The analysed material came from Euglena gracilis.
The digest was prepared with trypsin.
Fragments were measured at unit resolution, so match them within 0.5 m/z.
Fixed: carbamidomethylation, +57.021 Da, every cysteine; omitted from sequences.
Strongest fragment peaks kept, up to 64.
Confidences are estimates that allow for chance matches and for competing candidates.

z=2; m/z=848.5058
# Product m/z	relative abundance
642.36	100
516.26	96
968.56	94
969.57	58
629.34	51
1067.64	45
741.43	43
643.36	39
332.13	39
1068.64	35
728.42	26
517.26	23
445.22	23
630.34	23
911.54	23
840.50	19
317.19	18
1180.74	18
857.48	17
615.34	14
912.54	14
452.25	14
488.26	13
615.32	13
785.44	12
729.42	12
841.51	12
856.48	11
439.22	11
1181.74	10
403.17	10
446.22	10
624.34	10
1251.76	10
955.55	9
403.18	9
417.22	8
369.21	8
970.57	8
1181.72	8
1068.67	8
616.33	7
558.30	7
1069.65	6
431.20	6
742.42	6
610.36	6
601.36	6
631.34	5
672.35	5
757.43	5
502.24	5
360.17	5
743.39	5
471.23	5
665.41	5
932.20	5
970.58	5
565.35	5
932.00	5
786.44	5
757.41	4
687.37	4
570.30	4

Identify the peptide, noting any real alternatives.
LAM(ox)LAIVGAVVPDILGK
Estimated confidence: 0.99
Lower-ranked matches: none in contention

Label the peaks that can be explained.
y3 (317.19) | y6 (642.36) | y7 (741.43) | y8 (840.50) | y9 (911.54) | y10 (968.56) | y11 (1067.64) | y12 (1180.74) | y13 (1251.76) | b3 (332.13) | b4 (445.22) | b5 (516.26) | b6 (629.34) | b7 (728.42) | b8 (785.44) | b9 (856.48) | b10 (955.55) | y6-H2O (624.34) | a4 (417.22) | a5 (488.26) | a6 (601.36) | a8 (757.43) | b5 13C (517.26) | b6 13C (630.34) | y6 13C (643.36) | b7 13C (729.42) | y7 13C (742.42) | b8 13C (786.44) | y8 13C (841.51) | y9 13C (912.54) | y10 13C (969.57) | y11 13C (1068.64) | y12 13C (1181.72)

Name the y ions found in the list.
y3, y6, y7, y8, y9, y10, y11, y12 and y13.

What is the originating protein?
Chloroplast light-harvesting complex I protein (Lhca5, A8HPC6), residues 243 to 259.

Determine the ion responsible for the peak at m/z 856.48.
The ion b9 accounts for m/z 856.48: the first 9 residues (LAMLAIVGA), charge 1+.